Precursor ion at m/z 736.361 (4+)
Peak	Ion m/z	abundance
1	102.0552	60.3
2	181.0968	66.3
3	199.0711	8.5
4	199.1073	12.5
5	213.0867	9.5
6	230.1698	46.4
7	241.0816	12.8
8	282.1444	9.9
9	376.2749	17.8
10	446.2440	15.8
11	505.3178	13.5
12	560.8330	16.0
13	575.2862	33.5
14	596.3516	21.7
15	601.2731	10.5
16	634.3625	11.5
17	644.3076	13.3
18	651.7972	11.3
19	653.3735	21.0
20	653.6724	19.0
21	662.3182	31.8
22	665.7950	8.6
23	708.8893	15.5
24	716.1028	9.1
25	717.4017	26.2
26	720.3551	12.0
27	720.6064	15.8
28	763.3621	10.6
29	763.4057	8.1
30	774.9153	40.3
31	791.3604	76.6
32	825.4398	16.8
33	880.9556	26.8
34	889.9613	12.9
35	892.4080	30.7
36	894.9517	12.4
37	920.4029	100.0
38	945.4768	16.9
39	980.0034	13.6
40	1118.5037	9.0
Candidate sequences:
- (tmt)-SEESEEPM(ox)ETDQNAK(tmt)EEEK(tmt) | 90%
Mods: a TMT 6/10/11-plex tag on the N-terminus, oxidation on M8, a TMT 6/10/11-plex tag on K15 and a TMT 6/10/11-plex tag on K19 | Calculated monoisotopic mass: 2941.3955 Da | Intensity explained: 75% | Cleavages seen: 16 of 18 | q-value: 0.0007 | Source protein: Heat shock 70 kDa protein 4 (Hspa4, Q61316) | Protein positions: 503-521 | Protein's organism: Mus musculus
Annotated peaks: 376.2749: y1 | 505.3178: y2 | 634.3625: y3 | 763.4057: y4 | 560.8330: y5++ | 596.3516: y6++ | 653.3735: y7++ | 717.4017: y8++ | 774.9153: y9++ | 825.4398: y10++ | 889.9613: y11++ | 446.2440: b2 | 575.2862: b3 | 662.3182: b4 | 791.3604: b5 | 920.4029: b6 | 708.8893: y8-NH3++ | 880.9556: y11-H2O++ | 644.3076: b4-H2O | 763.3621: a5 | 892.4080: a6 | 720.3551: p-CH4SO++++ | 102.0552: immonium E | 230.1698: tag ion | 720.6064: p-CH4SO++++ M+1

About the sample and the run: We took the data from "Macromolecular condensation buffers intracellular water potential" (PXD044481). In terms of species, the sample is from Mus musculus. Recorded for this sample: material: primary lung fibroblasts; tmt channels: control, hypoosmotic, hyperosmotic, low temperature, high temperature (duplicates) mixed in one run. The proteins had been digested by trypsin. Fragmentation was carried out by HCD, with Q Exactive as the instrument.